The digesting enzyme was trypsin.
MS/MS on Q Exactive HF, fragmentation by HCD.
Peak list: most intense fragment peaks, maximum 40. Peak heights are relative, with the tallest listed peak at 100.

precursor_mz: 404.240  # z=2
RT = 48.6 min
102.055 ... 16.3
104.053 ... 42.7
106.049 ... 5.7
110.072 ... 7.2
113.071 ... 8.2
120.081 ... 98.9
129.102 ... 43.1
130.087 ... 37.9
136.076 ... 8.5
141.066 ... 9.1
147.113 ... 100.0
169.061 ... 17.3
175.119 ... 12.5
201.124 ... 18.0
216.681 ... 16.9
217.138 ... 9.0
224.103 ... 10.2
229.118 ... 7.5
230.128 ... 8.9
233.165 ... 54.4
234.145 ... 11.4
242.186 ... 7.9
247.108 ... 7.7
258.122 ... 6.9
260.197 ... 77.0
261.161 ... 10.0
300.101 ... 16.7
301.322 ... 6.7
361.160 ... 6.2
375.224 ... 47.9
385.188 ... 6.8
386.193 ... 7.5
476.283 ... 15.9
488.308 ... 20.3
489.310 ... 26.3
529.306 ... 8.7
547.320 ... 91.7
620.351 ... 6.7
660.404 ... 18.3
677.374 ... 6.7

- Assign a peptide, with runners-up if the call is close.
  FLASTLR
Confidence: good

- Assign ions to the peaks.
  [(175.119, "y1 +R"), (476.283, "y4 +STL"), (547.320, "y5 +A"), (660.404, "y6 +L"), (261.161, "b2 +FL"), (529.306, "y5-18"), (233.165, "a2"), (120.081, "immonium F")]

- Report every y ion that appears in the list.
  y1, y4, y5 and y6.

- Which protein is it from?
  NACHT and WD repeat domain-containing protein 2 (Nwd2, Q6P5U7), residues 891 to 897.

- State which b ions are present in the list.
  b2.

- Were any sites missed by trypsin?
  None were missed.